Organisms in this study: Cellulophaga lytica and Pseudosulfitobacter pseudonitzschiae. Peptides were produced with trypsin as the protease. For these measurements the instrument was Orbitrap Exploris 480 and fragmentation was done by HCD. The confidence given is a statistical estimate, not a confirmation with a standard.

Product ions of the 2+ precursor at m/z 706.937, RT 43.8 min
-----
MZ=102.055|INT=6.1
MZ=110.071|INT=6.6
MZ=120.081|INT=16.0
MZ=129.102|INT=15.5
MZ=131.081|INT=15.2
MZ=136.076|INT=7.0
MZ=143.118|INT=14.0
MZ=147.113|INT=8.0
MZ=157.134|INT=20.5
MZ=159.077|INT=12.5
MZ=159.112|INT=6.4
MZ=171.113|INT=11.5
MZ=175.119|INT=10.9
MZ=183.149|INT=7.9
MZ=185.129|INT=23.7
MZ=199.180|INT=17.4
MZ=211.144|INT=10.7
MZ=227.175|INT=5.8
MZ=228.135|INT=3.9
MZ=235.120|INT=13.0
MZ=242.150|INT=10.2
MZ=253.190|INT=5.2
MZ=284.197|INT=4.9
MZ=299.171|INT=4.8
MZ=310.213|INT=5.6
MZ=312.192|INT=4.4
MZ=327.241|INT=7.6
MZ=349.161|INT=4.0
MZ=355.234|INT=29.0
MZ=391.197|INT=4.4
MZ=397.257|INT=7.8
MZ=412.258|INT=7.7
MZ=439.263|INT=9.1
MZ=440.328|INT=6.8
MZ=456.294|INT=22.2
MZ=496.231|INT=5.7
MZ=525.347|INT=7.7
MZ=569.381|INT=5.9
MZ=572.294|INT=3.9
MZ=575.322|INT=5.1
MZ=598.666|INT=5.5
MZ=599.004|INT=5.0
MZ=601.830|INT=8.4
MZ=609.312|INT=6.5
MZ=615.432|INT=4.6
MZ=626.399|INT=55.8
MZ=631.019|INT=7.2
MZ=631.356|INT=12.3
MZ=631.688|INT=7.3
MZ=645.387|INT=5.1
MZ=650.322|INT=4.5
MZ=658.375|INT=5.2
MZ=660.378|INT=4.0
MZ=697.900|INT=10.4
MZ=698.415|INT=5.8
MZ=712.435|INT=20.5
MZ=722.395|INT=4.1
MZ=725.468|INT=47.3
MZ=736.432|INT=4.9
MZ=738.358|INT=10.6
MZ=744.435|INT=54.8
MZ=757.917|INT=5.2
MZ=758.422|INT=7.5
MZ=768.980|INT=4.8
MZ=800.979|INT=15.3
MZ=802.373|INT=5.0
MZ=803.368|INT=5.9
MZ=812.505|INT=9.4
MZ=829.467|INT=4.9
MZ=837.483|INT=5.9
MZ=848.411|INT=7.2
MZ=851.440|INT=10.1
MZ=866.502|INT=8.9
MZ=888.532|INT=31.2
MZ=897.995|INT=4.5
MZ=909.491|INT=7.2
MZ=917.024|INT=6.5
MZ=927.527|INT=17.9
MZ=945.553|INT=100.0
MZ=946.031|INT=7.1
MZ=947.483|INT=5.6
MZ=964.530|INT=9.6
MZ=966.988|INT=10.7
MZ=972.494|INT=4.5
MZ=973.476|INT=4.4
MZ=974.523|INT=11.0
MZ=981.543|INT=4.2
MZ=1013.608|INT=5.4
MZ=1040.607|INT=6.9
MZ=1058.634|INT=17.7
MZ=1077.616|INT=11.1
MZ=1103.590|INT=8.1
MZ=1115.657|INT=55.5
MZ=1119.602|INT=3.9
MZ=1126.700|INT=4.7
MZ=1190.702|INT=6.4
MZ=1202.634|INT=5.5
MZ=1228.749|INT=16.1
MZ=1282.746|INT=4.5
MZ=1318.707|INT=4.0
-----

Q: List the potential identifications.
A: AIIGLGYVGLPLAR (99%)

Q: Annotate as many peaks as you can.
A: 175.12 is y1, 456.29 is y4, 569.38 is y5, 626.40 is y6, 725.47 is y7, 888.53 is y8, 945.55 is y9, 1058.63 is y10, 1115.66 is y11, 1228.75 is y12, 185.13 is b2, 355.23 is b4, 439.26 is y4-NH3, 157.13 is a2, 327.24 is a4, 143.12 is internal-IG-CO, 171.11 is internal-IG, 183.15 is internal-LP-CO, 199.18 is internal-II-CO, 211.14 is internal-LP, 227.18 is internal-II, 228.14 is internal-GLG, 284.20 is internal-IIG, 391.20 is internal-GLGY, 136.08 is imm Y

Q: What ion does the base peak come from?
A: Ion y9 is the peak at m/z 945.553: the last 9 residues (GYVGLPLAR), charge 1+.

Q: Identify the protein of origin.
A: Nucleotide sugar dehydrogenase (Celly_2638, F0R9W0, Cellulophaga lytica), residues 5 to 18.

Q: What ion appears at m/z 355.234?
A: The annotation at m/z 355.234 is b4, which stands for the first 4 residues (AIIG), charge 1+.

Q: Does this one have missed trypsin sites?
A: No missed sites.